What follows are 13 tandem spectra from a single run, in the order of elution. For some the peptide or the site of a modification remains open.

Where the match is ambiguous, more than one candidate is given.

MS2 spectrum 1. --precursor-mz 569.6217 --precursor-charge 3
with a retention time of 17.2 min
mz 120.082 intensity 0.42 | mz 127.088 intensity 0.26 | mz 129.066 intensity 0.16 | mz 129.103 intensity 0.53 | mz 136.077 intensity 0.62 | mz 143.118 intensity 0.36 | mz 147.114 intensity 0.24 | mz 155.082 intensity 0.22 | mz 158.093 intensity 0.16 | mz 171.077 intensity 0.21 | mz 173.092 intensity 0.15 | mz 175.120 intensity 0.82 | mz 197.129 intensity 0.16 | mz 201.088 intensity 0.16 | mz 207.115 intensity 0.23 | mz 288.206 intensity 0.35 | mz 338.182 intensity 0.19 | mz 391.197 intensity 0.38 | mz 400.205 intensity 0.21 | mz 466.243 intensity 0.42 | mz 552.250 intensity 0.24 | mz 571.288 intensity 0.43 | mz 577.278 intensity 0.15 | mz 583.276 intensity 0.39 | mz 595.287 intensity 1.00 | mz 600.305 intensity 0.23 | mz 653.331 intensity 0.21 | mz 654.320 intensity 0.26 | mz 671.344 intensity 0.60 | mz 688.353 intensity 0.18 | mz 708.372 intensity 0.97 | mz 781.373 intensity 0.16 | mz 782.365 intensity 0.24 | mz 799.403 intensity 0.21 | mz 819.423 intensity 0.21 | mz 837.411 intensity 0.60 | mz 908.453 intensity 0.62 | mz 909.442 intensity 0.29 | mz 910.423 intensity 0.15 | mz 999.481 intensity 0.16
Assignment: QAK[Methyl]EEAQAEIEQYR
Confidence in the match: tentative
Lower-ranked matches: QAKE[Methyl]EAQAEIEQYR, doubtful; QAKEE[Methyl]AQAEIEQYR, doubtful
Marked peaks for the leading candidate: 175.120 [y1 +R], 338.182 [y2 +Y], 466.243 [y3 +Q], 595.287 [y4 +E], 708.372 [y5 +I], 837.411 [y6 +E], 908.453 [y7 +A], 600.305 [b5], 671.344 [b6 +A], 799.403 [b7 +Q], 400.205 [b7++], 999.481 [b9 +AE], 158.093 [y1-NH3], 577.278 [y4-H2O], 781.373 [y13-NH3++], 583.276 [b5-NH3], 653.331 [b6-H2O], 654.320 [b6-NH3], 782.365 [b7-NH3], 391.197 [b7-H2O++], 173.092 [int. EA-CO], 201.088 [int. EA], 136.077 [Imm-Y]

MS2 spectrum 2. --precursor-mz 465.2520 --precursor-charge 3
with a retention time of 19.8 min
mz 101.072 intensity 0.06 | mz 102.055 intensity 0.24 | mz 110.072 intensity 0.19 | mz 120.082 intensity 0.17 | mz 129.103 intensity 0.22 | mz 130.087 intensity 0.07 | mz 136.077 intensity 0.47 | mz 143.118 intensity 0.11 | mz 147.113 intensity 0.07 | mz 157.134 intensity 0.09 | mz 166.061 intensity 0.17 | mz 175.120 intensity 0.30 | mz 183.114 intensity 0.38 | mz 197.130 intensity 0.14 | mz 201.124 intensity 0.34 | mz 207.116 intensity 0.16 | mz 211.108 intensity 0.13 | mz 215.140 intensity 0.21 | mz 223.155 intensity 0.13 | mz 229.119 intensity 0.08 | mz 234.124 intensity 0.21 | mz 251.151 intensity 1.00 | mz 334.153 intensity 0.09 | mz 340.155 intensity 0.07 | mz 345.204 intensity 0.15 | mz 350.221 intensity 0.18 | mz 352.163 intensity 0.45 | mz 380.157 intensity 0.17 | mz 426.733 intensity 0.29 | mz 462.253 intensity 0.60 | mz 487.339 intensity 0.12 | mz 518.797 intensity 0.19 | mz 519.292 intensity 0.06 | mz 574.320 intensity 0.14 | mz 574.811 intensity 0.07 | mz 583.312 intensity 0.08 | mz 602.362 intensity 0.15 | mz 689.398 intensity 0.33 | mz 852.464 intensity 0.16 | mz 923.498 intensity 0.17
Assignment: EVEIAYSDVAK[Methyl]R
Confidence in the match: fairly confident
Chemical formula: C61H100N16O21
Precursor error: +6.6 ppm
Bond coverage: 8 of 11
Marked peaks: 175.120 [y1 +R], 487.339 [y4 +VAK[Methyl]], 602.362 [y5 +D], 689.398 [y6 +S], 345.204 [y6++], 852.464 [y7 +Y], 426.733 [y7++], 923.498 [y8 +A], 462.253 [y8++], 518.797 [y9++ +I], 583.312 [y10++ +E], 229.119 [b2 +EV], 574.320 [y10-H2O++], 574.811 [y10-NH3++], 211.108 [b2-H2O], 340.155 [b3-H2O], 102.055 [a1], 201.124 [a2], 136.077 [Imm-Y]

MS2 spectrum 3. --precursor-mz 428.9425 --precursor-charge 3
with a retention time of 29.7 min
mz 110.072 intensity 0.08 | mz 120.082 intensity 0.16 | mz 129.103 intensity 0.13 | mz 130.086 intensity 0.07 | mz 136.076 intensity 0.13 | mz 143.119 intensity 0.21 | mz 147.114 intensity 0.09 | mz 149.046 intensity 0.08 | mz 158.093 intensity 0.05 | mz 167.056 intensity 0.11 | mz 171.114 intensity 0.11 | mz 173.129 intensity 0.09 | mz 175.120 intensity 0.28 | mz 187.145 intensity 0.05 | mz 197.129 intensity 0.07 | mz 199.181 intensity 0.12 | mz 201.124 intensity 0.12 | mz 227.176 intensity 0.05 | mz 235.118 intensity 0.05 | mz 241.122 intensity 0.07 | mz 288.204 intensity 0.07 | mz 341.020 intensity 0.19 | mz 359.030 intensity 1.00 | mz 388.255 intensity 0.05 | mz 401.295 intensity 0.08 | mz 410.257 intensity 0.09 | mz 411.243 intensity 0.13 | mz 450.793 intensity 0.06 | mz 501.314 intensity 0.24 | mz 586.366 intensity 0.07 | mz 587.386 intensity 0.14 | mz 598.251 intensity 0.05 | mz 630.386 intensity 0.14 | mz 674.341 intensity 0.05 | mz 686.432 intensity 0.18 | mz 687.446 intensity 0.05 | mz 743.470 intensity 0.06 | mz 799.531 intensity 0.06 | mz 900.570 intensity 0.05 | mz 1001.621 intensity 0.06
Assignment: LGITTIK[Carbamidomethyl]VNIR
Confidence in the match: leaning
Marked peaks: 175.120 [y1 +R], 288.204 [y2 +I], 501.314 [y4 +VN], 686.432 [y5 +K[Carbamidomethyl]], 799.531 [y6 +I], 900.570 [y7 +T], 450.793 [y7++], 1001.621 [y8 +T], 586.366 [y10++ +GI], 171.114 [b2 +LG], 158.093 [y1-NH3], 143.119 [a2]

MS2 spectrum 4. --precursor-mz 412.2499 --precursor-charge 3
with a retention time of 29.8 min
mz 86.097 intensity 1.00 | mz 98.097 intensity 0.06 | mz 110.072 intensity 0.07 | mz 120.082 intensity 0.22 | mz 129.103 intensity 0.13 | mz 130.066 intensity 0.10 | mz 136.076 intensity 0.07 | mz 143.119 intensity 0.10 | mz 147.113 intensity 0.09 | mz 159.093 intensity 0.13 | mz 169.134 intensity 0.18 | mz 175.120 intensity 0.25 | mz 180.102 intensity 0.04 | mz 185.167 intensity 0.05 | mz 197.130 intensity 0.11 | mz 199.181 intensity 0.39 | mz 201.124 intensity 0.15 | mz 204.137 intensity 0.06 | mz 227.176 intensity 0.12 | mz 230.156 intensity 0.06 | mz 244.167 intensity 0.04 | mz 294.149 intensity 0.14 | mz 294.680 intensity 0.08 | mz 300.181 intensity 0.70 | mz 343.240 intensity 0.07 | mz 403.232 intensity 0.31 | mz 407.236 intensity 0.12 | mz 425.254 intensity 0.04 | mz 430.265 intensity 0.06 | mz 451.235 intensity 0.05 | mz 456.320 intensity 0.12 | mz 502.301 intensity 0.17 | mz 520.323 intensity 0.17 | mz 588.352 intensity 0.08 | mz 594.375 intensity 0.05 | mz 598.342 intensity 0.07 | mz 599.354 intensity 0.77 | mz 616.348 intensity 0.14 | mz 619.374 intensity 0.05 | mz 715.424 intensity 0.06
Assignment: K[Methyl]LSSWVLLM[Oxidation]K
Confidence in the match: fairly confident
Chemical formula: C58H99N13O14S
Precursor error: +10.0 ppm
Bond coverage: 7 of 9
Marked peaks: 147.113 [y1 +K], 294.149 [y2 +M[Oxidation]], 407.236 [y3 +L], 520.323 [y4 +L], 619.374 [y5 +V], 403.232 [y6++ +W], 343.240 [b3 +K[Methyl]LS], 430.265 [b4 +S], 616.348 [b5 +W], 715.424 [b6 +V], 129.103 [y1-H2O], 456.320 [y4-CH4SO], 598.342 [b5-H2O], 588.352 [a5], 86.097 [Imm-L/I], 159.093 [Imm-W]

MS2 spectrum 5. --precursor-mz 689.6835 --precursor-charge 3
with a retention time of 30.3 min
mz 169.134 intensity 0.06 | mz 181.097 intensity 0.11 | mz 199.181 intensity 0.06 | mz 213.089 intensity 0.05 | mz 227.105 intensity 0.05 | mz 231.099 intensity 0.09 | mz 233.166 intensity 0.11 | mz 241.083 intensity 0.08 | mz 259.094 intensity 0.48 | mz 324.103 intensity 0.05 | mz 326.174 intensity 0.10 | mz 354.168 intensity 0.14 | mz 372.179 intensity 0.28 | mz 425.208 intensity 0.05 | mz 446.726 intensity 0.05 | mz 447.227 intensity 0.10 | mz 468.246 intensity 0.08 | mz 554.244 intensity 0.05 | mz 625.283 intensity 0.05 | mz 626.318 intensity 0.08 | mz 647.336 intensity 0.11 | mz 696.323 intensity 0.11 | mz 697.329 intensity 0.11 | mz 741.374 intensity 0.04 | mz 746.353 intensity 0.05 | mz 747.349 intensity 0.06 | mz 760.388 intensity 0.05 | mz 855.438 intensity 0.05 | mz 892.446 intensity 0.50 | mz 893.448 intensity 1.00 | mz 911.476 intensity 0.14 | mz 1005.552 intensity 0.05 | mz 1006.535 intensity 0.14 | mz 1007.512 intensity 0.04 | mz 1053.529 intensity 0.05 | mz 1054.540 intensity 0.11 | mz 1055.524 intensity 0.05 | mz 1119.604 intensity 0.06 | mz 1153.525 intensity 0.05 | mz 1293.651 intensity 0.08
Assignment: FLGTEPEPDAVGLDSGH[Carbamidomethyl]IR
Confidence in the match: doubtful
Lower-ranked matches: FLGTEPEPDAVGLD[Carbamidomethyl]SGHIR, doubtful
Marked peaks for the leading candidate: 741.374 [y6], 911.476 [y8 +GL], 1293.651 [y12], 647.336 [y12++], 760.388 [y14++ +PE], 893.448 [y8-H2O], 447.227 [y8-H2O++], 233.166 [a2]

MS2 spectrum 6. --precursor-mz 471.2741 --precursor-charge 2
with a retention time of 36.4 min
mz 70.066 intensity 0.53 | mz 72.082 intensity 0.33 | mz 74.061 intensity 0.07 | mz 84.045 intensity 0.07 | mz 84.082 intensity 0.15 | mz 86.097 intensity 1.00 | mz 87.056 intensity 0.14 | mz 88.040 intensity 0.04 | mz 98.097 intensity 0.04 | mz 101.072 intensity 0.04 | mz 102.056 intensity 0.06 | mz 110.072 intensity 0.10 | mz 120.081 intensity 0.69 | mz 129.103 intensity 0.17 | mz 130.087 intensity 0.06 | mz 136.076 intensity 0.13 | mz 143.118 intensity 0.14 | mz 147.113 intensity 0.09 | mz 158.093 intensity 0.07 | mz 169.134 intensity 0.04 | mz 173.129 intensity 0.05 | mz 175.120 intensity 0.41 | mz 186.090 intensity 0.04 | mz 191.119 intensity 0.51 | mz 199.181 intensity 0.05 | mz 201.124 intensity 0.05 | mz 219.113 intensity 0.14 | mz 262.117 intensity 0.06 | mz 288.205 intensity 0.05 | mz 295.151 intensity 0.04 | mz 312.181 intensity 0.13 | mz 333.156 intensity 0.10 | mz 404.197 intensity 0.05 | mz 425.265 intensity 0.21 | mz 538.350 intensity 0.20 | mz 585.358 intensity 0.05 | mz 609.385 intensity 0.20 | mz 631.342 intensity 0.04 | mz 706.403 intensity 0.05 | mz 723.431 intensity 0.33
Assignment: AFNALIHR
Confidence in the match: confident
Chemical formula: C43H68N14O10
Precursor error: +9.9 ppm
Bond coverage: 6 of 7
Cleavage: one end was not made by the enzyme
Marked peaks: 175.120 [y1 +R], 312.181 [y2 +H], 425.265 [y3 +I], 538.350 [y4 +L], 609.385 [y5 +A], 723.431 [y6 +N], 219.113 [b2 +AF], 333.156 [b3 +N], 404.197 [b4 +A], 158.093 [y1-NH3], 295.151 [y2-NH3], 706.403 [y6-NH3], 191.119 [a2], 186.090 [int. NA], 86.097 [Imm-L/I], 87.056 [Imm-N], 110.072 [Imm-H], 120.081 [Imm-F]

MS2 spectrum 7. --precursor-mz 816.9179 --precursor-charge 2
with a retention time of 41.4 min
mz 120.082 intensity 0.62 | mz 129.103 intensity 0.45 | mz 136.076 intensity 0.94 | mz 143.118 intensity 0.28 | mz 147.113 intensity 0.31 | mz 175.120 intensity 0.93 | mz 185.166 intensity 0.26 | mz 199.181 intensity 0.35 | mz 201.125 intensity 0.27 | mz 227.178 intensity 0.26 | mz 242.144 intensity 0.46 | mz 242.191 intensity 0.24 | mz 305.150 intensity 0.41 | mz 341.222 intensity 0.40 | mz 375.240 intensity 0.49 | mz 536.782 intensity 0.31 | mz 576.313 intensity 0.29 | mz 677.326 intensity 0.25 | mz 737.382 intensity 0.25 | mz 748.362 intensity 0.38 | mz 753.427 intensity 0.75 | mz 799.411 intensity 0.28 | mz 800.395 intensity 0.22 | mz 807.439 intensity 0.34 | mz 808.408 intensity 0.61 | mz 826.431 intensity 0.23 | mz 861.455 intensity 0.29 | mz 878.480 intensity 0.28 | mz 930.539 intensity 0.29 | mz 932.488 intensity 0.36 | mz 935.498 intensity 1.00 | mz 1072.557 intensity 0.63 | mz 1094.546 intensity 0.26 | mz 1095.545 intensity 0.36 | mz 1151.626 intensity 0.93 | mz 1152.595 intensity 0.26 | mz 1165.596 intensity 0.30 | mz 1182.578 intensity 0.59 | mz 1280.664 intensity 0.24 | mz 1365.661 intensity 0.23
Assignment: [Formyl]-LYQQHGAGLFDVTR
Confidence in the match: leaning
Marked peaks: 175.120 [y1 +R], 375.240 [y3 +VT], 807.439 [y7], 878.480 [y8 +A], 935.498 [y9 +G], 1072.557 [y10 +H], 536.782 [y10++], 305.150 [b2 +[Formyl]-LY], 861.455 [y8-NH3], 201.125 [int. VT], 120.082 [Imm-F], 136.076 [Imm-Y]

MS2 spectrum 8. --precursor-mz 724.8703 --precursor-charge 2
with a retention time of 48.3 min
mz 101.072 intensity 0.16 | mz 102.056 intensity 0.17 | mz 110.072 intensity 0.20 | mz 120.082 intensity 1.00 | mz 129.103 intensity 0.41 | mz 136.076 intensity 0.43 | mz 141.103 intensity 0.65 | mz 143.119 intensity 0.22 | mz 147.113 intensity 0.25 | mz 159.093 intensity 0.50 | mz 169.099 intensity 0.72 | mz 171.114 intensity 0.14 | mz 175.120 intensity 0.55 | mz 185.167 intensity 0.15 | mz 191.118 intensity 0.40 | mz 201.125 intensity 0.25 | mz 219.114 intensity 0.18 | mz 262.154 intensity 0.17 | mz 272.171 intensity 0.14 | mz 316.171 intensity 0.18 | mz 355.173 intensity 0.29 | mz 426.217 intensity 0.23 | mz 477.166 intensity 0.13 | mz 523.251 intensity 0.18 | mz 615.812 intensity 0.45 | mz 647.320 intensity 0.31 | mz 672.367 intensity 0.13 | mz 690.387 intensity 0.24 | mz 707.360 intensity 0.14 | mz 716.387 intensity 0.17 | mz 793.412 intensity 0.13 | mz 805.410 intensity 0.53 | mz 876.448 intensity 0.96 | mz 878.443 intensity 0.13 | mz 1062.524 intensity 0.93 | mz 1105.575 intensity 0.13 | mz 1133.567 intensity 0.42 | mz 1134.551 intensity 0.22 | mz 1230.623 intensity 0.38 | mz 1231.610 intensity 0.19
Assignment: AFPAWADTS[Formyl]VLSR
Confidence in the match: tentative
Lower-ranked matches: AFPAWADT[Formyl]SVLSR, doubtful
Marked peaks for the leading candidate: 175.120 [y1 +R], 262.154 [y2 +S], 690.387 [y6], 805.410 [y7 +D], 876.448 [y8 +A], 1062.524 [y9 +W], 1133.567 [y10 +A], 1230.623 [y11 +P], 615.812 [y11++], 219.114 [b2 +AF], 316.171 [b3 +P], 672.367 [y6-H2O], 523.251 [y9-NH3++], 191.118 [a2], 141.103 [int. PA-CO], 169.099 [int. PA], 201.125 [int. LS], 426.217 [int. PAWA], 120.082 [Imm-F], 159.093 [Imm-W]

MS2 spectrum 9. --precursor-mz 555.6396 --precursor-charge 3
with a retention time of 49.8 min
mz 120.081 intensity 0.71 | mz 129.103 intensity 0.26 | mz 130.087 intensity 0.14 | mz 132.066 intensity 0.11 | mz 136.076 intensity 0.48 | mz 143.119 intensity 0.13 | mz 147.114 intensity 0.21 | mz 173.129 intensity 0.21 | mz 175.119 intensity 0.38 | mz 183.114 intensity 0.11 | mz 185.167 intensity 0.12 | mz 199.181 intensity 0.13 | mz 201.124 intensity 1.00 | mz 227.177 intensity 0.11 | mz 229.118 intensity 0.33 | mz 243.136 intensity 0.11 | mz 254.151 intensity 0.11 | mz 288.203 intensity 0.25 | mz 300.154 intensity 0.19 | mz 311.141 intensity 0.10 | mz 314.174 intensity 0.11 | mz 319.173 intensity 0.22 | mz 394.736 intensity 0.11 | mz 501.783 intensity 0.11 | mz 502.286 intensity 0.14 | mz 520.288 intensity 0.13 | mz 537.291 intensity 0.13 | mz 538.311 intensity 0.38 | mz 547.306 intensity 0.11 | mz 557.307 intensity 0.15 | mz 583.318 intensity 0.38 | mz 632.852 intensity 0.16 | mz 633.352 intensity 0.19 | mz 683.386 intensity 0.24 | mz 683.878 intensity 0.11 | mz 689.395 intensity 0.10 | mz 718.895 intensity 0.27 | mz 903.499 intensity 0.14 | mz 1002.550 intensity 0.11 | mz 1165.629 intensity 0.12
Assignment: DLATVYVDVLK[Methyl]DSGR
Confidence in the match: leaning
Lower-ranked matches: DLATVYVDVLKD[Methyl]SGR, doubtful
Marked peaks for the leading candidate: 175.119 [y1 +R], 319.173 [y3 +SG], 689.395 [y6 +LK[Methyl]D], 394.736 [y7++ +V], 903.499 [y8 +D], 1002.550 [y9 +V], 501.783 [y9++], 1165.629 [y10 +Y], 583.318 [y10++], 632.852 [y11++ +V], 718.895 [y13++ +AT], 229.118 [b2 +DL], 300.154 [b3 +A], 201.124 [a2], 136.076 [Imm-Y], 502.286 [y9++ M+1], 633.352 [y11++ M+1]

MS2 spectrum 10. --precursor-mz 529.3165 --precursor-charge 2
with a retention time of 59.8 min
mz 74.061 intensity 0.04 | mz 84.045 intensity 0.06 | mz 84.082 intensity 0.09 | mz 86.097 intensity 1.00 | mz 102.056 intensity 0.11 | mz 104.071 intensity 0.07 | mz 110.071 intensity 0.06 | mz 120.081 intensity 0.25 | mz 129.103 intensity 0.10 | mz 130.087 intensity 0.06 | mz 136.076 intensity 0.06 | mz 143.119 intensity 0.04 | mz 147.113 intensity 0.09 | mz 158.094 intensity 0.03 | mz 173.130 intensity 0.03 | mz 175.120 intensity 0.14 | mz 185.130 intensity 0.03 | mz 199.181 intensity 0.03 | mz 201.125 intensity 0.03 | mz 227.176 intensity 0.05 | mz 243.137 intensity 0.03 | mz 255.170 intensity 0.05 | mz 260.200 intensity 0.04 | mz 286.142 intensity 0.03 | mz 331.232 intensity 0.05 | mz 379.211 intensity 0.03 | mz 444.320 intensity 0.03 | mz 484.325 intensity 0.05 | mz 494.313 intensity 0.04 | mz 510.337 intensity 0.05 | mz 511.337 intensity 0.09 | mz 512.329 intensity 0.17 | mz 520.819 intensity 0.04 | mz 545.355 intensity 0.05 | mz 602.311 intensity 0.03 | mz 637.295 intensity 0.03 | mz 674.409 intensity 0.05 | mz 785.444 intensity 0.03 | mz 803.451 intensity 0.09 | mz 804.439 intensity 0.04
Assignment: [Formyl]-IIEETLALK
Confidence in the match: fairly confident
Chemical formula: C48H84N10O16
Precursor error: +11.1 ppm
Bond coverage: 7 of 8
Marked peaks: 147.113 [y1 +K], 260.200 [y2 +L], 331.232 [y3 +A], 444.320 [y4 +L], 545.355 [y5 +T], 674.409 [y6 +E], 803.451 [y7 +E], 255.170 [b2 +[Formyl]-II], 129.103 [y1-H2O], 130.087 [y1-NH3], 785.444 [y7-H2O], 227.176 [a2], 185.130 [int. LA], 74.061 [Imm-T], 84.045 [Imm-E-H2O], 84.082 [Imm-K-NH3], 86.097 [Imm-L/I], 102.056 [Imm-E]

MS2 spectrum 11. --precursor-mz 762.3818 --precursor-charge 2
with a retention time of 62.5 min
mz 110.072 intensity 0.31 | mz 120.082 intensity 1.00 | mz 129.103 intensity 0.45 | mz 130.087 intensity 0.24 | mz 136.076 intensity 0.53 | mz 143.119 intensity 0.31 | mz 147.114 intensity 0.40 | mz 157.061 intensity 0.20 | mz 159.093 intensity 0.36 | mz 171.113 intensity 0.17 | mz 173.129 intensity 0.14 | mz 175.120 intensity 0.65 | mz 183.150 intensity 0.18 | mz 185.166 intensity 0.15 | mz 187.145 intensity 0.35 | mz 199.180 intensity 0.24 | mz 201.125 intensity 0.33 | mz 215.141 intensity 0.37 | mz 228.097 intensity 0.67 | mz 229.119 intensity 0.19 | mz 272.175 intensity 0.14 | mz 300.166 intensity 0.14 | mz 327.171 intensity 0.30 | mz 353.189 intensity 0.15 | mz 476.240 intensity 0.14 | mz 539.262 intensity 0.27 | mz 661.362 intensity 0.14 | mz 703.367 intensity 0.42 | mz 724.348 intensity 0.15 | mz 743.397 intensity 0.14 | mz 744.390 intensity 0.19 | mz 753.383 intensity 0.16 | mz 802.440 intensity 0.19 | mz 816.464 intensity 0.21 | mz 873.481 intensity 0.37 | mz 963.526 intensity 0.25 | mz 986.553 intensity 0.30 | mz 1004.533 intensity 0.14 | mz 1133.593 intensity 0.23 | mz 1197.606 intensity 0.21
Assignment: [Formyl]-QAVSM[Oxidation]FLGAVEEAK
Confidence in the match: fairly confident
Chemical formula: C66H106N16O23S
Precursor error: +10.0 ppm
Bond coverage: 8 of 13
Marked peaks: 147.114 [y1 +K], 476.240 [y4 +EEA], 703.367 [y7 +GAV], 816.464 [y8 +L], 963.526 [y9 +F], 1197.606 [y11 +SM[Oxidation]], 157.061 [b1 +[Formyl]-Q], 228.097 [b2 +A], 327.171 [b3 +V], 129.103 [y1-H2O], 130.087 [y1-NH3], 201.125 [y2-NH3], 1133.593 [y11-CH4SO], 753.383 [precursor-H2O++], 120.082 [Imm-F]

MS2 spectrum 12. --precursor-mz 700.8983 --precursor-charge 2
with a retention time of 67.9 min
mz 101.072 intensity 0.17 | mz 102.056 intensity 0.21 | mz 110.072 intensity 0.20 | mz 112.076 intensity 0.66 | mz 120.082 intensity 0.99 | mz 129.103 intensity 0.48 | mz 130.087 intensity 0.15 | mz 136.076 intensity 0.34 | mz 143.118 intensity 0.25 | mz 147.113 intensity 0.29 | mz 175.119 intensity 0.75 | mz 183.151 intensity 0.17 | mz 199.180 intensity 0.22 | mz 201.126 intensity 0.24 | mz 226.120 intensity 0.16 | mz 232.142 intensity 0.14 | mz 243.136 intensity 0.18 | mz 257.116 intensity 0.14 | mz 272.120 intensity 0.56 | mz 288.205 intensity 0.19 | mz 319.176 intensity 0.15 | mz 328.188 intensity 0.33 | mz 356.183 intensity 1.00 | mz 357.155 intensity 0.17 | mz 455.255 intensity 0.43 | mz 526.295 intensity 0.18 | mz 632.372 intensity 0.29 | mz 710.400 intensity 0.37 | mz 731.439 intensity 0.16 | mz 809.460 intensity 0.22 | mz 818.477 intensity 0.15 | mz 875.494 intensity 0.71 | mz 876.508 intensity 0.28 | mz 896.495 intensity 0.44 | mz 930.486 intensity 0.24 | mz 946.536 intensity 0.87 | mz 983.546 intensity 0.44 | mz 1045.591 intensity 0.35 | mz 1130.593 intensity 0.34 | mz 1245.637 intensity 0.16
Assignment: [Formyl]-LDVVAGSVTVLSGR
Confidence in the match: fairly confident
Chemical formula: C60H105N17O21
Precursor error: +10.7 ppm
Bond coverage: 10 of 13
Marked peaks: 175.119 [y1 +R], 232.142 [y2 +G], 319.176 [y3 +S], 632.372 [y6 +TVL], 731.439 [y7 +V], 818.477 [y8 +S], 875.494 [y9 +G], 946.536 [y10 +A], 1045.591 [y11 +V], 257.116 [b2 +[Formyl]-LD], 356.183 [b3 +V], 455.255 [b4 +V], 526.295 [b5 +A], 328.188 [a3], 201.126 [int. VT]

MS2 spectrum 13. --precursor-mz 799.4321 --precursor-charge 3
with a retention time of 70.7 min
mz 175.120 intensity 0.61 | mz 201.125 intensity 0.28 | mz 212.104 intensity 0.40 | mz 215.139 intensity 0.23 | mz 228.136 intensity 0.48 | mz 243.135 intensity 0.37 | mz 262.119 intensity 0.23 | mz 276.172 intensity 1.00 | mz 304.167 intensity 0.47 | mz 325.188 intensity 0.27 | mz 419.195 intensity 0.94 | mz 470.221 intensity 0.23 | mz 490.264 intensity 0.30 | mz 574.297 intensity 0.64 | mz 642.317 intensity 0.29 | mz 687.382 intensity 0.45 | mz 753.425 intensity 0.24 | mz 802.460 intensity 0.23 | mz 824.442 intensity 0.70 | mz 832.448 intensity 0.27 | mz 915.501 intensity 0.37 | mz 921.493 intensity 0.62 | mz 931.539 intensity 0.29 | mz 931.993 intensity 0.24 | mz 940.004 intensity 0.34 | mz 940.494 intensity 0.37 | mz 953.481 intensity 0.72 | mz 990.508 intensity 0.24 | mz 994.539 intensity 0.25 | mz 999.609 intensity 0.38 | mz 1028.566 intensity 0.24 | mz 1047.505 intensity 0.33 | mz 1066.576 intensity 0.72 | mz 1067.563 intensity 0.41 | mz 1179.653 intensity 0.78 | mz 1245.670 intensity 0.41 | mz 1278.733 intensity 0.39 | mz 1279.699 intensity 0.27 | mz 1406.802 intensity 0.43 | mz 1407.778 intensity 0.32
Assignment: K[Formyl]FDVNTSAVQVLIEHIGNLDR
Confidence in the match: tentative
Lower-ranked matches: [Formyl]-KFDVNTSAVQVLIEHIGNLDR, doubtful
Marked peaks for the leading candidate: 175.120 [y1 +R], 574.297 [y5], 687.382 [y6 +I], 824.442 [y7 +H], 953.481 [y8 +E], 1066.576 [y9 +I], 1179.653 [y10 +L], 1278.733 [y11 +V], 1406.802 [y12 +Q], 753.425 [y13++ +V], 832.448 [y15++ +SA], 940.004 [y17++ +NT], 304.167 [b2 +K[Formyl]F], 419.195 [b3 +D], 990.508 [b9], 940.494 [b17++], 931.993 [b17-NH3++], 276.172 [a2], 215.139 [int. IE-CO], 228.136 [int. VQ], 243.135 [int. IE]

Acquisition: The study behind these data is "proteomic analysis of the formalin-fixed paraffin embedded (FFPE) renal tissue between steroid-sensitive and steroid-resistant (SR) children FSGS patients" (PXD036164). Biological source: Homo sapiens. Sample details: material: kidney biopsy, formalin-fixed paraffin-embedded; clinical group: focal segmental glomerulosclerosis (children). The enzyme used for digestion was trypsin. Fragmentation was carried out by HCD, with Q Exactive HF as the instrument.